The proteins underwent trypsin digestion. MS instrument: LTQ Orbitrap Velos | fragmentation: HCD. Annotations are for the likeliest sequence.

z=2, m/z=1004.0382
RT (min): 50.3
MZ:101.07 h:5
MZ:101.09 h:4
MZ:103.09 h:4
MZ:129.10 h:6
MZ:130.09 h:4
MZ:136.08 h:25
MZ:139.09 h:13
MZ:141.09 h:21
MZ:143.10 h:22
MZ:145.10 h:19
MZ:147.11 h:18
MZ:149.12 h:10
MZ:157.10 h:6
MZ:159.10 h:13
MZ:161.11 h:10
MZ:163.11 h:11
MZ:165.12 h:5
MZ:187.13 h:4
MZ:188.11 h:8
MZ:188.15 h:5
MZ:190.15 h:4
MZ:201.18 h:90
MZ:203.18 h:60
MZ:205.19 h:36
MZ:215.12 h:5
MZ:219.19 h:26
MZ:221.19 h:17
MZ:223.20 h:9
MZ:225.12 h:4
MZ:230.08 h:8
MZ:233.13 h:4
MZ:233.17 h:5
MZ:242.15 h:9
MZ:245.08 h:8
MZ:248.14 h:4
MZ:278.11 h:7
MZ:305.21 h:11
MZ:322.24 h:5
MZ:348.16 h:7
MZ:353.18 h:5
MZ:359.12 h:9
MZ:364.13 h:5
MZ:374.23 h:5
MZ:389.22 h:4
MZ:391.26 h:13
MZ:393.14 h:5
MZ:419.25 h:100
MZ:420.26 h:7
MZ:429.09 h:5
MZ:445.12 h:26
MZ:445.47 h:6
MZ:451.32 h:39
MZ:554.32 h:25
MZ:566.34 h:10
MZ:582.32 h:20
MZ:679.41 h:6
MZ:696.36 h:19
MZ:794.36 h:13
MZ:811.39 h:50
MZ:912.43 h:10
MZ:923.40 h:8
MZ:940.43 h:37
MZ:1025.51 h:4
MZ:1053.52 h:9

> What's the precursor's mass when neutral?
The neutral mass is 2006.062 Da, from (m/z − 1.00728) × 2.

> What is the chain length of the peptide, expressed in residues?
Peptide length = 11 residues.

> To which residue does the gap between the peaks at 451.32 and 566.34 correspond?
Spacing 115.02 -> aspartate (D), residue mass 115.03.

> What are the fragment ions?
immonium Q = 101.07, immonium Y = 136.08, cleaved tag = 305.21, internal NDE = 359.12, internal LQF = 389.22, a1 = 391.26, internal YND = 393.14, b1 = 419.25, b1 13C = 420.26, y1 = 451.32, a2 = 554.32, y2 = 566.34, b2 = 582.32, b3 = 696.36, b4-NH3 = 794.36, b4 = 811.39, a5 = 912.43, b5-NH3 = 923.40, b5 = 940.43, a6 = 1025.51, b6 = 1053.52

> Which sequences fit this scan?
#1 (itraq8)-NYNDELQFLDK(itraq8) - confident

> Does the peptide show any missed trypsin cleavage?
Missed sites: 0.

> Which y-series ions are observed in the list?
y1 and y2.

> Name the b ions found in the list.
b1, b2, b3, b4, b5 and b6.